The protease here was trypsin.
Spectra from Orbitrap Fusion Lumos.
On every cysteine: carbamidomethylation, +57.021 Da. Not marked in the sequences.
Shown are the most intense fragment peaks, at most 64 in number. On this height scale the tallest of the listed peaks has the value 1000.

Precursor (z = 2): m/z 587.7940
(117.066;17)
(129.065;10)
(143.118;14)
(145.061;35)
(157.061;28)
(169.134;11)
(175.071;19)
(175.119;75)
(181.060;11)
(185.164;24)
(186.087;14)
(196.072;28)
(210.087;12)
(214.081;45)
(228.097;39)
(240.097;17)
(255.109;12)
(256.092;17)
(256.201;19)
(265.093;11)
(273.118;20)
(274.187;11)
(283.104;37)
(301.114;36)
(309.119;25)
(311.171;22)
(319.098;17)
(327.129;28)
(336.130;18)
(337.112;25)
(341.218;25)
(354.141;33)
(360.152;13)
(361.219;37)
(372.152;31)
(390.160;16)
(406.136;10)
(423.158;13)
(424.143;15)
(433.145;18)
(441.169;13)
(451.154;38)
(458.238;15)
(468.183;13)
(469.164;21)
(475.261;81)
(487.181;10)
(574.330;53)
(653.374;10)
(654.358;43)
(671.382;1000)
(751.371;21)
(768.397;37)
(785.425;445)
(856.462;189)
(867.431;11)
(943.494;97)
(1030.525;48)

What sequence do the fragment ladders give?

Given a precursor m/z of 587.7940 and a charge of 2+, the neutral mass equals 1173.573 Da.

y series, C-terminal end first, starting from the mass of water plus a proton (19.018):
y1 175.119: +156.101 = R
y2 274.187: +99.068 = V
y3 361.219: +87.032 = S
y4 475.261: +114.042 = N
y5 574.330: +99.069 = V
y6 671.382: +97.052 = P
y7 785.425: +114.043 = N
y8 856.462: +71.037 = A
y9 943.494: +87.032 = S
y10 1030.525: +87.031 = S
MH+ minus the last y ion: 144.06 = possibly G + S (order not shown)

b series, N-terminal end first, starting from the mass of a proton (1.007):
b2 145.061: +144.054 = possibly G + S (order not shown)
b ion 390.160: +245.099 = possibly M + N (order not shown)

Combined: {144.054}SSANPVNSVR. These steps give only the mass of each gap.

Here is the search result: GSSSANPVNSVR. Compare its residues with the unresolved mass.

GS weighs 144.053, for the gap of 144.054.
The whole peptide comes to 1173.574 Da, against 1173.573 measured.

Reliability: very strong
Explained peaks: 671.38 [y6+]; 785.43 [y7+]; 856.46 [y8+]; 943.49 [y9+]; 475.26 [y4+]; 175.12 [y1+]; 574.33 [y5+]; 1030.53 [y10+]; 214.08 [b3-H2O+]; 654.36 [y6-NH3+]; 768.40 [y7-NH3+]; 361.22 [y3+]; 301.11 [b4-H2O+]; 145.06 [b2+]; 372.15 [b5-H2O+]; 157.06 [SS-H2O internal]; 311.17 [NPV internal]; 273.12 [SAN internal]; 175.07 [SS internal]; 117.07 [a2+]; 390.16 [b5+]; 458.24 [y4-NH3+]; 186.09 [AN internal]; 360.15 [SSAN internal]; 255.11 [SAN-H2O internal]; 274.19 [y2+]; 653.37 [y6-H2O+]; 487.18 [b6-NH3+]